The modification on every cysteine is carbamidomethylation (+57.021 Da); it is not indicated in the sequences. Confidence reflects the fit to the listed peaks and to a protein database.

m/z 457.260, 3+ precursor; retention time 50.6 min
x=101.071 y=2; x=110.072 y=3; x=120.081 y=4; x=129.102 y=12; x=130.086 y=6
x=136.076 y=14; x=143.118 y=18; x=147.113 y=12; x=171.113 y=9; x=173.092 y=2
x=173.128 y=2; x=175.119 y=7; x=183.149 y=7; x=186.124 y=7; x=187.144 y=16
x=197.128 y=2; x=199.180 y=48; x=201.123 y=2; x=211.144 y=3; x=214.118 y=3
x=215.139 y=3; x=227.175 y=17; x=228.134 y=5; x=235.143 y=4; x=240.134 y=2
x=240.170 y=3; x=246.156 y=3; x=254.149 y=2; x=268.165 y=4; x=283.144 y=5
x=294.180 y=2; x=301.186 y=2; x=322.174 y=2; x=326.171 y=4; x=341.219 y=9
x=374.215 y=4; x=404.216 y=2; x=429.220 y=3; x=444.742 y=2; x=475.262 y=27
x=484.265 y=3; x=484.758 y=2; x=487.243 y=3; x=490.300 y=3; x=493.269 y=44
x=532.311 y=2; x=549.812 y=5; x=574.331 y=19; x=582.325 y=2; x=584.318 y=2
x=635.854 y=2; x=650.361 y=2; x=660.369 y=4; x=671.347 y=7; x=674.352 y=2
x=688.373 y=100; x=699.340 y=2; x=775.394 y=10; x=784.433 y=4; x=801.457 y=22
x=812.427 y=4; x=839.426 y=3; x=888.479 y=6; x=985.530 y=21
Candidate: VATLPLDQKQEK (prob. 0.99)
Elemental formula: C60H104N16O20
Explained intensity: 31%
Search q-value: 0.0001
Protein's organism: Mus musculus
Annotated peaks:
147.11 y1+ +K
404.22 y3+ +QE
532.31 y4+ +K
660.37 y5+ +Q
775.39 y6+ +D
888.48 y7+ +L
444.74 y7++
985.53 y8+ +P
493.27 y8++
549.81 y9++ +L
635.85 y11++ +AT
171.11 b2+ +VA
129.10 y1-H2O+
130.09 y1-NH3+
322.17 y5-NH3++
484.27 y8-H2O++
484.76 y8-NH3++
254.15 b3-H2O+
143.12 a2+
326.17 internal PLD
582.33 internal PLDQK
101.07 imm Q
Another precursor seems to contribute: ILNVTQAR [z=2] - y1+ 175.12, b2+ 227.18, y2+ 246.16, b3+ 341.22, y3+ 374.22, y4+ 475.26, y5+ 574.33, y6+ 688.37, y7+ 801.46

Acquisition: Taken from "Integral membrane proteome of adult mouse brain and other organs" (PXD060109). Origin (species): Mus musculus. Sample conditions: genotype: wild type; material: kidney; extract: integral membrane fraction (carbonate-extracted); time: adult. Digest: trypsin.